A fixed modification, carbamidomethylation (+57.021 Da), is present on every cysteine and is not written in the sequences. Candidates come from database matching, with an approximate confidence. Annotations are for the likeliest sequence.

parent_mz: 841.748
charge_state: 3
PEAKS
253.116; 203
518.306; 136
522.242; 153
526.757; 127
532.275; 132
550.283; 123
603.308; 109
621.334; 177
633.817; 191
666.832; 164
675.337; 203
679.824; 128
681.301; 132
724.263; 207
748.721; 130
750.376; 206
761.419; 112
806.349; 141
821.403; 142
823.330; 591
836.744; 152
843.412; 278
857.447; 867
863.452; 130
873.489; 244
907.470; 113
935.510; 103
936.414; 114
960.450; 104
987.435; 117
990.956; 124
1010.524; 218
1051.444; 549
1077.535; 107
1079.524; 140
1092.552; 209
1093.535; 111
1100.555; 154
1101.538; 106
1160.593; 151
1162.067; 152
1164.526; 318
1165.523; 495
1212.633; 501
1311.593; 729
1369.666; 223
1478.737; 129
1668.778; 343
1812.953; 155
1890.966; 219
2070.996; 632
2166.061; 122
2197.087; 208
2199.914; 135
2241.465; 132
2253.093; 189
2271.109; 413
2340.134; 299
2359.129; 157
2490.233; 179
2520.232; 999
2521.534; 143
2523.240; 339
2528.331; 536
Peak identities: 253.116 -> y2 +SF; 857.447 -> y8; 550.283 -> y10++ +NQ; 1212.633 -> y11 +L; 1162.067 -> y20++; 724.263 -> b6; 823.330 -> b7 +V; 936.414 -> b8 +L; 1051.444 -> b9 +D; 1164.526 -> b10 +L; 1311.593 -> b11 +F; 2070.996 -> b18; 1092.552 -> b19++ +L; 2271.109 -> b20 +S; 2166.061 -> b19-H2O; 2253.093 -> b20-H2O; 2340.134 -> b21-H2O; 518.306 -> internal PHAVL
Rank 1: ISSCM[Oxidation]EVLDLFLNQPHAVLSSF - secure
Modifications: oxidation on M5 | Chemical formula: C112H175N27O35S2 | Cleavages seen: 12 of 21 | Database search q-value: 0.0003 | Cleavage: one end was not made by the enzyme

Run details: Source organism: Mus musculus. The protease here was trypsin. Measurements were performed with timsTOF Pro as the instrument. The peak lists were processed by MaxQuant, which moves fragments of known charge to their 1+ m/z.